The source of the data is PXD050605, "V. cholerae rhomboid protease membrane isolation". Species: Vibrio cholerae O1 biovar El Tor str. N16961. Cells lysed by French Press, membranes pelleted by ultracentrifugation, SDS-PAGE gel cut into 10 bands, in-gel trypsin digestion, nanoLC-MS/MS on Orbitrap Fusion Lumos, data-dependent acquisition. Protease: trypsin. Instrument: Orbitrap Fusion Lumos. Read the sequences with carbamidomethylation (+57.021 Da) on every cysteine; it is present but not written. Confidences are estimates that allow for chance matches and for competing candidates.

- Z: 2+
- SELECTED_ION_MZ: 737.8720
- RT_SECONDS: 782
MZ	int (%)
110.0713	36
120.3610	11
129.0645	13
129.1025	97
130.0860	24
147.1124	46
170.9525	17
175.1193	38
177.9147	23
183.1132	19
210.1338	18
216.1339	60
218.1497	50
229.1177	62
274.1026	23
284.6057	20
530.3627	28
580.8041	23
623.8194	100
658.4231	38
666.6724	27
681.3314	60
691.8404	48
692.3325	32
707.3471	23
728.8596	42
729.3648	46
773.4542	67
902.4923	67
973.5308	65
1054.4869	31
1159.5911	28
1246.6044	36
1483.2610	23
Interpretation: LDSGEAEDQKALAK
Assignment confidence: 99%
Lower-ranked matches: none
Calculated mass: 1473.7311 Da
Share of listed intensity explained: 63%
Cleavages seen: 10 of 13
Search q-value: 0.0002
Protein match: ParB family protein (VC_A1114, Q9KKJ3)
Taxon: Vibrio cholerae
Measured neutral mass: 1473.729 Da
Order not fixed by the main ion series: G4-E5, K10-L12
Fragment matches: 623.8194 [y12++]; 129.1025 [y1-H2O+]; 902.4923 [y8+]; 773.4542 [y7+]; 973.5308 [y9+]; 229.1177 [b2+]; 681.3314 [y13++]; 218.1497 [y2+]; 147.1124 [y1+]; 729.3648 [precursor-NH3++]; 728.8596 [precursor-H2O++]; 658.4231 [y6+]; 530.3627 [y5+]; 1159.5911 [y11+]; 130.0860 [y1-NH3+]; 274.1026 [internal SGE]